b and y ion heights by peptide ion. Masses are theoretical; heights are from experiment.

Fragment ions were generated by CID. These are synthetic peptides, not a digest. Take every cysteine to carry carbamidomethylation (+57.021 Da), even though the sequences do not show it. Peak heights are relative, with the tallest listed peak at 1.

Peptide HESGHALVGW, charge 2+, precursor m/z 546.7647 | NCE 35
#1 205.097;0.37 (y1)
#2 262.119;0.37 (y2)
#3 267.109;0.11 (b2)
#4 274.614;0.11 (b5^2)
#5 310.133;0.41 (b6^2)
#6 341.687;0.05 (y6^2)
#7 361.187;0.20 (y3)
#8 366.675;0.99 (b7^2)
#9 370.198;0.01 (y7^2)
#10 411.162;0.01 (b4)
#11 416.209;1.00 (b8^2)
#12 444.720;0.93 (b9^2)
#13 474.271;0.09 (y4)
#14 478.235;0.02 (y9^2)
#15 619.258;0.19 (b6)
#16 682.367;0.01 (y6)
#17 732.342;0.45 (b7)
#18 739.389;0.02 (y7)
#19 826.421;0.15 (y8)
#20 831.411;0.45 (b8)
#21 888.432;0.24 (b9)
#22 955.463;0.05 (y9)

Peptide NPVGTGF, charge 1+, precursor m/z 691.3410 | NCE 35
#1 212.103;0.13 (b2)
#2 223.108;0.04 (y2)
#3 311.171;0.88 (b3)
#4 324.155;0.07 (y3)
#5 368.193;0.35 (b4)
#6 381.177;0.14 (y4)
#7 469.241;0.83 (b5)
#8 480.245;0.61 (y5)
#9 526.262;0.84 (b6)
#10 577.298;1.00 (y6)

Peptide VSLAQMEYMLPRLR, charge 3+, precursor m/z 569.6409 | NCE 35
#1 187.108;0.05 (b2)
#2 271.182;0.01 (y4^2)
#3 300.192;0.03 (b3)
#4 327.724;0.08 (y5^2)
#5 371.229;0.06 (b4)
#6 393.244;0.02 (y6^2)
#7 474.776;0.07 (y7^2)
#8 499.287;0.04 (b5)
#9 539.297;0.22 (y8^2)
#10 541.357;0.01 (y4)
#11 604.818;0.33 (y9^2)
#12 630.328;0.01 (b6)
#13 668.847;0.49 (y10^2)
#14 704.365;0.81 (y11^2)
#15 760.907;0.89 (y12^2)
#16 804.423;1.00 (y13^2)

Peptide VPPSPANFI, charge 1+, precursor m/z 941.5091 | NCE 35
#1 381.213;0.02 (b4)
#2 393.213;0.02 (y3)
#3 478.266;0.01 (b5)
#4 549.303;0.06 (b6)
#5 561.303;0.61 (y5)
#6 648.335;0.02 (y6)
#7 663.346;0.12 (b7)
#8 745.388;0.52 (y7)
#9 810.414;0.44 (b8)
#10 842.441;1.00 (y8)

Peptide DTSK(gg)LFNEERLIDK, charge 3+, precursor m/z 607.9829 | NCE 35
#1 217.082;0.06 (b2)
#2 262.140;0.06 (y2)
#3 322.708;0.04 (y5^2)
#4 387.229;0.15 (y6^2)
#5 451.751;0.04 (y7^2)
#6 488.308;0.02 (y4)
#7 508.772;0.17 (y8^2)
#8 546.252;0.04 (b4)
#9 582.306;0.44 (y9^2)
#10 638.848;0.89 (y10^2)
#11 659.336;0.06 (b5)
#12 724.362;0.04 (b11^2)
#13 759.917;0.59 (y11^2)
#14 773.452;0.04 (y6)
#15 780.904;0.09 (b12^2)
#16 803.433;1.00 (y12^2)
#17 806.404;0.02 (b6)
#18 838.418;0.15 (b13^2)
#19 853.957;0.13 (y13^2)

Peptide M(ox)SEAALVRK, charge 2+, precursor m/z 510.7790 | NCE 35
#1 147.113;0.03 (y1)
#2 235.075;0.38 (b2)
#3 293.705;0.03 (y5^2)
#4 303.214;0.29 (y2)
#5 329.224;0.04 (y6^2)
#6 364.117;0.44 (b3)
#7 393.745;0.11 (y7^2)
#8 402.282;0.38 (y3)
#9 435.154;0.14 (b4)
#10 437.726;0.24 (b8^2)
#11 515.366;0.28 (y4)
#12 586.404;0.72 (y5)
#13 619.276;0.09 (b6)
#14 657.441;1.00 (y6)
#15 718.344;0.27 (b7)
#16 786.483;0.37 (y7)
#17 873.515;0.13 (y8)
#18 874.445;0.22 (b8)

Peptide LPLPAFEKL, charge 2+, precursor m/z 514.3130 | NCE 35
#1 211.144;0.25 (b2)
#2 260.197;0.04 (y2)
#3 304.176;0.02 (y5^2)
#4 324.228;0.20 (b3)
#5 352.703;0.13 (y6^2)
#6 389.239;0.01 (y3)
#7 409.245;0.17 (y7^2)
#8 421.281;0.02 (b4)
#9 448.766;0.04 (b8^2)
#10 457.771;0.72 (y8^2)
#11 492.318;0.08 (b5)
#12 536.308;0.04 (y4)
#13 607.345;0.07 (y5)
#14 639.386;0.05 (b6)
#15 704.398;1.00 (y6)
#16 768.429;0.15 (b7)
#17 817.482;0.27 (y7)
#18 896.524;0.07 (b8)
#19 914.535;0.12 (y8)

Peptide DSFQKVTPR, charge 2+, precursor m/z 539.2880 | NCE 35
#1 175.119;0.07 (y1)
#2 203.066;0.02 (b2)
#3 272.172;0.21 (y2)
#4 303.648;0.02 (b5^2)
#5 350.135;0.05 (b3)
#6 364.724;0.03 (y6^2)
#7 373.219;0.70 (y3)
#8 438.259;0.41 (y7^2)
#9 472.288;0.70 (y4)
#10 478.193;0.14 (b4)
#11 481.775;1.00 (y8^2)
#12 600.383;0.56 (y5)
#13 606.288;0.05 (b5)
#14 705.357;0.29 (b6)
#15 728.441;0.27 (y6)
#16 806.404;0.11 (b7)
#17 875.510;0.03 (y7)

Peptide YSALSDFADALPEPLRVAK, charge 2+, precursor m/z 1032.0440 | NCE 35
#1 435.224;0.02 (b4)
#2 473.319;0.03 (y4)
#3 604.854;0.01 (y11^2)
#4 637.283;0.06 (b6)
#5 683.456;0.27 (y6)
#6 713.906;0.07 (y13^2)
#7 771.420;0.03 (y14^2)
#8 784.351;0.03 (b7)
#9 812.499;0.03 (y7)
#10 814.936;0.09 (y15^2)
#11 855.388;0.05 (b8)
#12 871.478;0.08 (y16^2)
#13 873.938;0.02 (b16^2)
#14 906.996;0.13 (y17^2)
#15 909.552;1.00 (y8)
#16 923.473;0.01 (b17^2)
#17 950.512;0.06 (y18^2)
#18 958.991;0.06 (b18^2)
#19 970.415;0.18 (b9)
#20 1022.636;0.28 (y9)
#21 1041.452;0.04 (b10)
#22 1093.673;0.56 (y10)
#23 1154.536;0.09 (b11)
#24 1208.700;0.16 (y11)
#25 1279.737;0.14 (y12)
#26 1380.632;0.03 (b13)
#27 1426.805;0.25 (y13)
#28 1541.832;0.07 (y14)
#29 1590.769;0.01 (b15)
#30 1628.864;0.09 (y15)
#31 1746.870;0.02 (b16)
#32 1845.938;0.02 (b17)
#33 1916.975;0.03 (b18)